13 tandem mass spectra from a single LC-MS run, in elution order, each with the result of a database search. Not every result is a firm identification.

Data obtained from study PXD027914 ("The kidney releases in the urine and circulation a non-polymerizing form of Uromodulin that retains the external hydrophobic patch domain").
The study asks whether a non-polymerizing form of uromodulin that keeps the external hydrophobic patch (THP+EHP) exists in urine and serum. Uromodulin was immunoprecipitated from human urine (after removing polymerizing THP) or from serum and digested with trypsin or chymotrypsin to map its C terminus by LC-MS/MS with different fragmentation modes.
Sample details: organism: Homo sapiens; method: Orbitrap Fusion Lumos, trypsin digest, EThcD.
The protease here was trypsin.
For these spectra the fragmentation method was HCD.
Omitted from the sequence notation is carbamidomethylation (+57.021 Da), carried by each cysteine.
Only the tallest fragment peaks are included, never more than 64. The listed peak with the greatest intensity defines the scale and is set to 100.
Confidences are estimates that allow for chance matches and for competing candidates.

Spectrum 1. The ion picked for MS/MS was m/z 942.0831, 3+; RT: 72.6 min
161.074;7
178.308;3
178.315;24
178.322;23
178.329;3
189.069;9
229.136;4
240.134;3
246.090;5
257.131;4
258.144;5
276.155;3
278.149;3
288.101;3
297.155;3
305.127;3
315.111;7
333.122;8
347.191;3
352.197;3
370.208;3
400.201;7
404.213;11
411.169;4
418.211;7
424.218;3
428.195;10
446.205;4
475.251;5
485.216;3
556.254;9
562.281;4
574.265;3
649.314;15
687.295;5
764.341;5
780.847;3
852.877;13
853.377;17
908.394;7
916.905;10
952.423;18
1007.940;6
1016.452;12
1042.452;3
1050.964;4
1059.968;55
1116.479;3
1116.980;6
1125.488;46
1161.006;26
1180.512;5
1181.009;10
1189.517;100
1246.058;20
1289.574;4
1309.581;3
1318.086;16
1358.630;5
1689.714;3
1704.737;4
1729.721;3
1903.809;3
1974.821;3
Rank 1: GMGSLGAMSQAQGSSDRYFQDSSAGAEK selected as M+1 - 0.99
Modifications: none
Chemical formula: C114H179N35O45S2
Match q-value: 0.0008
Residues whose order the peaks leave open: G1-M2, G13-S14, S15-D16, R17-Q20, E27-K28
Annotated peaks:
161.074 a2+
189.069 b2+
246.090 b3+
258.144 y2-H2O+
276.155 y2+
305.127 a4+
315.111 b4-H2O+
333.122 b4+
347.191 y3+
404.213 y4+
418.211 a5+
428.195 b5-H2O+
446.205 b5+
475.251 y5+
485.216 b6-H2O+
556.254 b7-H2O+
562.281 y6+
574.265 b7+
649.314 y7+
687.295 b8-H2O+
764.341 y8+
780.847 y14++
852.877 y16++
853.377 y16++ isotope
908.394 y17-NH3++
916.905 y17++
952.423 y18++
1007.940 y19-NH3++
1016.452 y19++
1050.964 y20-H2O++
1059.968 y20++
1116.479 y21-H2O++
1116.980 y21-NH3++
1125.488 y21++
1161.006 y22++
1180.512 y23-H2O++
1181.009 y23-NH3++
1189.517 y23++
1246.058 y24++
1289.574 y25++
1309.581 y26-NH3++
1318.086 y26++
1358.630 y12+
1704.737 y16+

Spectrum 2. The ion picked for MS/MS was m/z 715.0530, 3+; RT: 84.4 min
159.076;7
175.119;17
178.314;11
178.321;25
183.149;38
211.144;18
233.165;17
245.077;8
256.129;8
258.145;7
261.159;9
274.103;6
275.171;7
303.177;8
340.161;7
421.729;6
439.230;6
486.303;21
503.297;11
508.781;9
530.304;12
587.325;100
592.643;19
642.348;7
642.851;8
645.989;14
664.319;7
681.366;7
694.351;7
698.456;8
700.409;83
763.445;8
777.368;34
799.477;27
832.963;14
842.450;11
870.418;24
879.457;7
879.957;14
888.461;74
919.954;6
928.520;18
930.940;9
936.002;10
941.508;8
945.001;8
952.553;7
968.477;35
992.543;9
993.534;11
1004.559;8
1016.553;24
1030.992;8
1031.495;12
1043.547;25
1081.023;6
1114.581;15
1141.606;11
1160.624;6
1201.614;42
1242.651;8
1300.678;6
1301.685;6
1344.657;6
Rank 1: LFKNPNQVSADEVLGNIQR selected as M+1 - 0.99
Modifications: none
Chemical formula: C93H152N28O30
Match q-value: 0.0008
Residues whose order the peaks leave open: L1-F2, K3-N4, P5-Q7, N16-I17
Annotated peaks:
159.076 internal SA
175.119 y1+
233.165 a2+
245.077 internal DE
258.145 internal VSA
261.159 b2+
274.103 internal SAD
303.177 y2+
340.161 internal PNQ
421.729 b7++
439.230 internal PNQV
503.297 b4+
530.304 y4+
587.325 y5+
700.409 y6+
799.477 y7+
842.450 b7+
928.520 y8+
1043.547 y9+
1114.581 y10+
1201.614 y11+
1300.678 y12+
1301.685 y12+ isotope

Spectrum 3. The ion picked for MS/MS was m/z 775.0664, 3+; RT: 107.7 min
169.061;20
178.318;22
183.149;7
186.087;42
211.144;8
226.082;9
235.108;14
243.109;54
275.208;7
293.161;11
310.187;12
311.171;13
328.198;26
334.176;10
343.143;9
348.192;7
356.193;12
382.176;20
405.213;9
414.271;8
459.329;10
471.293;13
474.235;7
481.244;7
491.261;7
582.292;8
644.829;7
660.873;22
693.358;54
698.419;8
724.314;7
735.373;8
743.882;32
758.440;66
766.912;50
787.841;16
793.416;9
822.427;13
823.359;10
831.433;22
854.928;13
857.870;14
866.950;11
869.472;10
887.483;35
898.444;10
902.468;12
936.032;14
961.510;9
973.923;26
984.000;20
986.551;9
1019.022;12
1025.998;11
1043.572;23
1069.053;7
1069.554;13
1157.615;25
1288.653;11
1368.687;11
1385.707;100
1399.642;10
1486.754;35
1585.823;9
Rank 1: GQGIYAFVTPMNGVEPSDALKK selected as M+1 - 0.99
Modifications: none
Chemical formula: C104H164N26O32S
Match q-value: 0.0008
Residues whose order the peaks leave open: G1-Q2, P16-D18, A19-L20
Annotated peaks:
169.061 b2-NH3+
186.087 b2+
226.082 b3-NH3+
235.108 internal YA
243.109 b3+
275.208 y2+
328.198 a4+
334.176 internal GIY
343.143 internal PMN
348.192 internal IYA
356.193 b4+
382.176 internal YAF
405.213 internal GIYA
459.329 y4+
481.244 internal YAFV
644.829 y12++
693.358 y13++
735.373 y14-NH3++
743.882 y14++
758.440 y7+
793.416 y15++
866.950 y16++
869.472 y8-H2O+
887.483 y8+
902.468 y17++
984.000 y18++
986.551 y9+
1043.572 y10+
1069.053 y20++
1069.554 y20++ isotope
1157.615 y11+
1288.653 y12+
1368.687 y13-NH3+
1385.707 y13+
1486.754 y14+
1585.823 y15+

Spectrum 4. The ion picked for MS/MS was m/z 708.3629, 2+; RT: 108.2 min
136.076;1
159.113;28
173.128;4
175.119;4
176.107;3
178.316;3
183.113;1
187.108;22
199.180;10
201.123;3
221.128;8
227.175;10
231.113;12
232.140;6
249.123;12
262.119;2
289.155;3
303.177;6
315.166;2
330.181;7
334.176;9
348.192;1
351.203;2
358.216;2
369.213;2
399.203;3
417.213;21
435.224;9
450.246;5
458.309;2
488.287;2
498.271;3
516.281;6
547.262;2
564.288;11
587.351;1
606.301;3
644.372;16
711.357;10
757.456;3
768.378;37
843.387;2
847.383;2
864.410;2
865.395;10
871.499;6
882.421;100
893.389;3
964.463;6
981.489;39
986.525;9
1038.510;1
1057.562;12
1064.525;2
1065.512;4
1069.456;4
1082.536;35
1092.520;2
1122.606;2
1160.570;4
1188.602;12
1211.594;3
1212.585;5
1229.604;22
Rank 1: SVFTVNGFNFAGR - 0.90
Modifications: none
Chemical formula: C65H94N18O18
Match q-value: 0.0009
Residues whose order the peaks leave open: S1-V2
Annotated peaks:
159.113 a2+
173.128 internal TV-CO
175.119 y1+
183.113 internal TV-H2O
187.108 b2+
201.123 internal TV
221.128 internal FT-CO
231.113 internal FT-H2O
232.140 y2+
249.123 internal FT
262.119 internal FN
303.177 y3+
315.166 internal TVN
330.181 internal VFT-H2O
334.176 b3+
348.192 internal VFT
417.213 b4-H2O+
435.224 b4+
450.246 y4+
516.281 b5-H2O+
547.262 y5-NH3+
564.288 y5+
606.301 y11-H2O++
711.357 y6+
768.378 y7+
865.395 y8-NH3+
882.421 y8+
964.463 y9-NH3+
981.489 y9+
1064.525 y10-H2O+
1065.512 y10-NH3+
1082.536 y10+
1211.594 y11-H2O+
1212.585 y11-NH3+
1229.604 y11+

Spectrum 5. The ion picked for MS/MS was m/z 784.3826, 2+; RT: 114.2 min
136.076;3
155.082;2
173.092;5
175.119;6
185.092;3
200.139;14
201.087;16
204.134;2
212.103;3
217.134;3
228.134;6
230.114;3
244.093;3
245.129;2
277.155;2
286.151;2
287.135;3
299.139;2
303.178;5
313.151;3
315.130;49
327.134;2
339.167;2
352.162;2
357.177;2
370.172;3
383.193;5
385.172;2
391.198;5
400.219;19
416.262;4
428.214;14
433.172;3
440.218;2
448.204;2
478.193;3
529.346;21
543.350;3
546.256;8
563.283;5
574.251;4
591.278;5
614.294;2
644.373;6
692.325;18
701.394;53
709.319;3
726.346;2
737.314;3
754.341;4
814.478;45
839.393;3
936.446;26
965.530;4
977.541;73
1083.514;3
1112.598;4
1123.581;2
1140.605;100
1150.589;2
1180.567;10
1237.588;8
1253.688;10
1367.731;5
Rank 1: AGTTGPFPFPFDEGK - 0.90
Modifications: none
Chemical formula: C74H102N16O22
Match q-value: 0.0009
Residues whose order the peaks leave open: A1-T3, P10-F11, D12-E13, G14-K15
Annotated peaks:
204.134 y2+
212.103 b3-H2O+
230.114 b3+
313.151 b4-H2O+
370.172 b5-H2O+
448.204 y4+
614.294 b7-H2O+
692.325 y6+
839.393 y7+
936.446 y8+
1083.514 y9+
1180.567 y10+
1237.588 y11+

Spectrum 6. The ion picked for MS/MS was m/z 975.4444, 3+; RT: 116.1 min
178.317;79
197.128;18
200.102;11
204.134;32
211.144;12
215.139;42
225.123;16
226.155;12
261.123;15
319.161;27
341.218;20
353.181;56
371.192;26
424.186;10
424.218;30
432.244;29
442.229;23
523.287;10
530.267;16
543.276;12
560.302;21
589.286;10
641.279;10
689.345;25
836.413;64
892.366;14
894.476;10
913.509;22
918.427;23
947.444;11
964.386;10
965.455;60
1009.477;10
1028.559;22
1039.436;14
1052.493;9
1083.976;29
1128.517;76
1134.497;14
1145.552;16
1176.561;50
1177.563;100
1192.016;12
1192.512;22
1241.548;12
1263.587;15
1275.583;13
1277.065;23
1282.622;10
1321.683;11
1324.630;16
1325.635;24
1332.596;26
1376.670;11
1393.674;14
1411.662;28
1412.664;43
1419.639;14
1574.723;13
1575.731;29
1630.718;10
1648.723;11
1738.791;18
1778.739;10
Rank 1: EIQAVDTPKYDEDSGFYEFEQLDGK selected as M+1 - 0.99
Modifications: none
Chemical formula: C130H187N29O48
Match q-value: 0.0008
Residues whose order the peaks leave open: E1-Q3, P8-Y10, D11-D13, G24-K25
Annotated peaks:
200.102 internal QA
204.134 y2+
215.139 a2+
225.123 b2-H2O+
226.155 internal PK
319.161 y3+
353.181 b3-H2O+
371.192 b3+
424.218 b4-H2O+
432.244 y4+
442.229 b4+
523.287 b5-H2O+
543.276 y5-NH3+
560.302 y5+
689.345 y6+
836.413 y7+
947.444 y8-H2O+
965.455 y8+
1083.976 y18++
1128.517 y9+
1134.497 y19++
1192.016 y20++
1192.512 y20++ isotope
1241.548 y21++
1275.583 y10+
1277.065 y22++
1332.596 y11+
1419.639 y12+
1630.718 b15-H2O+
1648.723 b15+
1778.739 y15+

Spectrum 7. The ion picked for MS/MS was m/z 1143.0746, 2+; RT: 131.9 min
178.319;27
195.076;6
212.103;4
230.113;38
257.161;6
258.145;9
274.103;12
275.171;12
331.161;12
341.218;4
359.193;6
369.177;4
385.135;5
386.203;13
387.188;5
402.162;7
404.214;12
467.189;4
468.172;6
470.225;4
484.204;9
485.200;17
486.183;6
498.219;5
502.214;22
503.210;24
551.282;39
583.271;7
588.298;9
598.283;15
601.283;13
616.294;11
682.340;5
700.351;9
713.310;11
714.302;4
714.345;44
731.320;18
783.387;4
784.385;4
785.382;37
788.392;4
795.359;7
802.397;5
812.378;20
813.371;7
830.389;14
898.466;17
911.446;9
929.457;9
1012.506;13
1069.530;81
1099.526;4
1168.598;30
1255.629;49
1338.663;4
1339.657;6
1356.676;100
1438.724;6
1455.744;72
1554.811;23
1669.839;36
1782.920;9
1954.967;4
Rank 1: unknown

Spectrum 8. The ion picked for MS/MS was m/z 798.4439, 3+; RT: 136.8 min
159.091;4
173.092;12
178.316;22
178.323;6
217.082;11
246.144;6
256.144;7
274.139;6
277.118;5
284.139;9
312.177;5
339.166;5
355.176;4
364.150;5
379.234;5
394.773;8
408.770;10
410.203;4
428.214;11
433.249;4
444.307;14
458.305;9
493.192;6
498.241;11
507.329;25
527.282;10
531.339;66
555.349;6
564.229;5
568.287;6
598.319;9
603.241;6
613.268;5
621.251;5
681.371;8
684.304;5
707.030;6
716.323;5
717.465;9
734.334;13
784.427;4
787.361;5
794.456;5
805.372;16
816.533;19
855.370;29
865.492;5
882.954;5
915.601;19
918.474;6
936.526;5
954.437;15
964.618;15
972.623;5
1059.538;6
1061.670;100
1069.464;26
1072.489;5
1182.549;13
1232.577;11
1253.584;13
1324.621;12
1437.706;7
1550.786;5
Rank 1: SEFEAGIAPTSAAVPPLAKPIVVGA selected as M+1 - 0.99
Modifications: none
Chemical formula: C110H178N26O33
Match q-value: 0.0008
Residues whose order the peaks leave open: S1-E2, P9-A13, P16-K19, P20-V22, V23-A25
Annotated peaks:
217.082 b2+
246.144 y3+
277.118 internal EF
364.150 b3+
379.234 internal PPLA
428.214 internal PTSAA
493.192 b4+
507.329 internal PPLAK
527.282 internal PTSAAV
531.339 y11++
555.349 y6+
564.229 b5+
603.241 b6-H2O+
621.251 b6+
716.323 b7-H2O+
734.334 b7+
787.361 b8-H2O+
805.372 b8+
964.618 y10+
1061.670 y11+
1072.489 b11-H2O+
1232.577 b13+

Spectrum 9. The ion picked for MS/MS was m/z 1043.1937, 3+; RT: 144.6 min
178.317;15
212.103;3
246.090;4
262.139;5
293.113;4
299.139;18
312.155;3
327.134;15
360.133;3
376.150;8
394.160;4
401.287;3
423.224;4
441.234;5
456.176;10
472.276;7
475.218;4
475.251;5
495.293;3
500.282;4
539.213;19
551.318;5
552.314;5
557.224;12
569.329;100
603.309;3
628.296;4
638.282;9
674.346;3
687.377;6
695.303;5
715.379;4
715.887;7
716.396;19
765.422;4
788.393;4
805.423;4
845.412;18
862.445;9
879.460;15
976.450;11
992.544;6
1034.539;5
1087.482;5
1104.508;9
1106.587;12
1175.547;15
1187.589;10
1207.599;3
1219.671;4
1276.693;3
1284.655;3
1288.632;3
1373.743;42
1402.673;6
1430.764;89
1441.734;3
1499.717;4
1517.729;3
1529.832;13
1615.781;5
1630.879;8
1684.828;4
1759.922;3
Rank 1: NMGGLGGLMDKLPNIGGVNLAQMGNAQGAAEK selected as M+1 - 0.85; anything else - 0.15
Modifications: none
Chemical formula: C130H220N40O43S3
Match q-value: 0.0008
Residues whose order the peaks leave open: N1-M2, L5-L12, P13-I15, G16-V18, G28-K32
Annotated peaks:
246.090 b2+
360.133 b4+
475.251 y5+
603.309 y6+
674.346 y7+
788.393 y8+
845.412 y9+
976.450 y10+
1087.482 y11-NH3+
1104.508 y11+
1175.547 y12+
1187.589 b12+
1288.632 y13+
1402.673 y14+
1615.781 y17+

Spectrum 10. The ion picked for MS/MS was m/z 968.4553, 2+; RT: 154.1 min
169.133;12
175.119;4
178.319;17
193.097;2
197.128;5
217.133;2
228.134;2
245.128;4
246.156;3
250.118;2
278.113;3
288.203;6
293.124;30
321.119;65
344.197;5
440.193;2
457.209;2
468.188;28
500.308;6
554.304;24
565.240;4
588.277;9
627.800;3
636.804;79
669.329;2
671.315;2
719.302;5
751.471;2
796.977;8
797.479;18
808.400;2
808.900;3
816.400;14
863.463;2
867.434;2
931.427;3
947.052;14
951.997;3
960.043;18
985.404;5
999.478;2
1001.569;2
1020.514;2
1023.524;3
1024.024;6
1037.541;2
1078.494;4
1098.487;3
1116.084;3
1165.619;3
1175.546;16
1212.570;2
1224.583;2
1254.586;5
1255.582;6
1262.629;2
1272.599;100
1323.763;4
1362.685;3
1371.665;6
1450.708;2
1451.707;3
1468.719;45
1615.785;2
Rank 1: (carb)-GGYFPVPPFDFDHEIR - 0.90
Modifications: carbamylation on the N-terminus
Chemical formula: C92H122N22O25
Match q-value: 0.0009
Residues whose order the peaks leave open: G1-Y3, H13-E14
Annotated peaks:
169.133 internal PV-CO
175.119 y1+
197.128 internal PV
217.133 internal FP-CO
245.128 internal FP
288.203 y2+
293.124 a3+
321.119 b3+
344.197 internal FPV
440.193 a4+
457.209 internal PPFD
468.188 b4+
554.304 y4+
565.240 b5+
588.277 y9++
627.800 y10-H2O++
636.804 y10++
669.329 y5+
719.302 internal PPFDFD
808.400 y13++
808.900 y13++ isotope
816.400 y6+
931.427 y7+
1078.494 y8+
1175.546 y9+
1254.586 y10-H2O+
1255.582 y10-NH3+
1272.599 y10+
1371.665 y11+
1450.708 y12-H2O+
1451.707 y12-NH3+
1468.719 y12+
1615.785 y13+

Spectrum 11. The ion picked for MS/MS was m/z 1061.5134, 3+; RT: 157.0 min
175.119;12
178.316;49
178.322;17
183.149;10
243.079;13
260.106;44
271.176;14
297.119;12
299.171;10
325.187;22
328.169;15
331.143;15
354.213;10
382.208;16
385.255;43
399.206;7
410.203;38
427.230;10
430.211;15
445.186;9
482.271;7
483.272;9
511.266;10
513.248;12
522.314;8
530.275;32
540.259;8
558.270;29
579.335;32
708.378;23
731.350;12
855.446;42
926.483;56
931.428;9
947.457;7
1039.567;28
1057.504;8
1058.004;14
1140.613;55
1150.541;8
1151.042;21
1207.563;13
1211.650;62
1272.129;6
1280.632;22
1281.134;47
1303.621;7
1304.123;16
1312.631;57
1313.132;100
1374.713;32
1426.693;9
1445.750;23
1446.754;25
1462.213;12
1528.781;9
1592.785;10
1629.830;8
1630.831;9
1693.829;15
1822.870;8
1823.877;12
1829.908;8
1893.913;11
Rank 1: MQAGGLPINWGYAETM(ox)AYATLAFEGHPIR selected as M+1 - 0.99
Modifications: oxidation on M16
Chemical formula: C144H213N37O41S2
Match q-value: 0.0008
Residues whose order the peaks leave open: M1-Q2, P7-I8, G11-Y12, P27-I28
Annotated peaks:
175.119 y1+
243.079 b2-NH3+
260.106 b2+
271.176 y2-NH3+
299.171 internal AGGL
325.187 internal PIN
331.143 b3+
385.255 y3+
445.186 b5+
511.266 internal PINW
522.314 y4+
530.275 a6+
540.259 b6-H2O+
558.270 b6+
579.335 y5+
708.378 y6+
731.350 internal PINWGY
855.446 y7+
926.483 y8+
947.457 y17++
1039.567 y9+
1057.504 y19++
1058.004 y19++ isotope
1140.613 y10+
1150.541 y20++
1151.042 y20++ isotope
1207.563 y21++
1211.650 y11+
1280.632 y23-CH4SO++
1281.134 y23-CH4SO++ isotope
1303.621 y23-H2O++
1304.123 y23-NH3++
1312.631 y23++
1313.132 y23++ isotope
1374.713 y12+
1445.750 y13+
1446.754 y13+ isotope
1528.781 y14-CH4SO+
1592.785 y14+
1629.830 y15-CH4SO+
1630.831 y15-CH4SO+ isotope
1693.829 y15+
1822.870 y16+
1823.877 y16+ isotope
1829.908 y17-CH4SO+
1893.913 y17+

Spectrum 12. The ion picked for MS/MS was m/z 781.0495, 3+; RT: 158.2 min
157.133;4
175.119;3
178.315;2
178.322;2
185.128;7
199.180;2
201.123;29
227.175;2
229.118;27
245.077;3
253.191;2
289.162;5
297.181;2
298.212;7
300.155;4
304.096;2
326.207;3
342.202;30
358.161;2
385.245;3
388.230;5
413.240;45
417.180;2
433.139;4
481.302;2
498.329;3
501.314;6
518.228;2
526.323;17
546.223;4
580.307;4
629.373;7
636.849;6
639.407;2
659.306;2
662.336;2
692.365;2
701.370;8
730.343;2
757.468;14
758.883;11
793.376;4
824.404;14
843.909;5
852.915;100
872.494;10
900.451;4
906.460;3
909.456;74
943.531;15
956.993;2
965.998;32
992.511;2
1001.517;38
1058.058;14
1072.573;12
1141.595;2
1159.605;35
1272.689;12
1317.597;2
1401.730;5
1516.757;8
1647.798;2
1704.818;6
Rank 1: ASSLDM(ox)VVAGTSEAVLMVESEAK selected as M+1 - 0.55; anything else - 0.45
Annotated peaks:
201.123 y2-NH3+
662.336 y6+
793.376 y7+
906.460 y8+
1317.597 b14-H2O+

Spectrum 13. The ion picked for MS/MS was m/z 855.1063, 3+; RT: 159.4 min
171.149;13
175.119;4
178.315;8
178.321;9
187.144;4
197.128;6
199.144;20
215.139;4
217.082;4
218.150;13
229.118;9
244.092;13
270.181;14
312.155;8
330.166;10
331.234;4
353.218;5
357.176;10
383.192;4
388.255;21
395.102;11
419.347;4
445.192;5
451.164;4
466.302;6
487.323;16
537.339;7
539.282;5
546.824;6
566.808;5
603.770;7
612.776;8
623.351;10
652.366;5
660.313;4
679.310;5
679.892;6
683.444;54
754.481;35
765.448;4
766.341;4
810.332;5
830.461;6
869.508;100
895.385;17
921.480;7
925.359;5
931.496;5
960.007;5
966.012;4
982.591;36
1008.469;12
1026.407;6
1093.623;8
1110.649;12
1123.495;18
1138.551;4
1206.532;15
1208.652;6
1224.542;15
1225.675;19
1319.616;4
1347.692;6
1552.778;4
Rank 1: VVAFDM(ox)SELDTLDQLDAPVVGIAK selected as M+1 - 0.99
Modifications: oxidation on M6
Chemical formula: C113H184N26O39S
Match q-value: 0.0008
Residues whose order the peaks leave open: F4-M6, P18-V19, A23-K24
Annotated peaks:
171.149 a2+
187.144 internal TL-CO
197.128 internal PV
199.144 b2+
215.139 internal TL
217.082 internal SE
218.150 y2+
229.118 internal LD
244.092 internal DQ
270.181 b3+
312.155 internal SEL-H2O
330.166 internal SEL
331.234 y3+
353.218 internal PVVG
357.176 internal LDQ
383.192 internal DAPV
388.255 y4+
445.192 internal SELD
466.302 internal PVVGI
487.323 y5+
537.339 internal PVVGIA
546.824 y11-H2O++
679.310 b6+
683.444 y7+
754.481 y8+
766.341 b7+
869.508 y9+
895.385 b8+
982.591 y10+
1008.469 b9+
1093.623 y11-NH3+
1110.649 y11+
1123.495 b10+
1138.551 y21-NH3++
1206.532 b11-H2O+
1208.652 y12-NH3+
1224.542 b11+
1225.675 y12+
1319.616 b12-H2O+